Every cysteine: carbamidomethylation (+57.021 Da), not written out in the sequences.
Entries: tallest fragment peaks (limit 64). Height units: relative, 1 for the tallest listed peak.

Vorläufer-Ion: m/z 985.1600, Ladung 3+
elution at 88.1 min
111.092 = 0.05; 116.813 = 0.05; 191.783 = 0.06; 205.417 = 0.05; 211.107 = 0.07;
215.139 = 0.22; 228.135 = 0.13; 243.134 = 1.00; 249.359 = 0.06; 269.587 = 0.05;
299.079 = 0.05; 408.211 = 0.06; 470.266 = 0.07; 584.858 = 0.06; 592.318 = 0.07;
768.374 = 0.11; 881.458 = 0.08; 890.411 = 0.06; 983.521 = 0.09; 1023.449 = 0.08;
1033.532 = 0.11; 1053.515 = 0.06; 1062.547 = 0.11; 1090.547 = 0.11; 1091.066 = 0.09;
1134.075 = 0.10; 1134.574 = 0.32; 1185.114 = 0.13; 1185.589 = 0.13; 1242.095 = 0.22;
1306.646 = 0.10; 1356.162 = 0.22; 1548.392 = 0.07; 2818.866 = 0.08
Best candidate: IEVQDTSGGTTALRPSASTQ[+0.9840]ALSSSVSSSK
Confidence in the match: good
Also possible: nothing close
Formula: C120H205N35O51; Calculated mass: 2952.4524 Da; Mass error: +2.0 ppm; Bond coverage: 11 of 29; Measured neutral mass: 2952.458 Da
Peak annotations:
ion	m/z
y4	408.211
y8	768.374
y9	881.458
y20²⁺	983.521
y22²⁺	1062.547
y23²⁺	1091.066
y24²⁺	1134.574
y25²⁺	1185.114
y27²⁺	1306.646
y28²⁺	1356.162
b2	243.134
b4	470.266
a2	215.139
int. VQ	228.135

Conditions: The sample was taken from Homo sapiens. Recorded for this sample: material: cell line. Protein digestion was performed with trypsin. Fragmentation was done with HCD.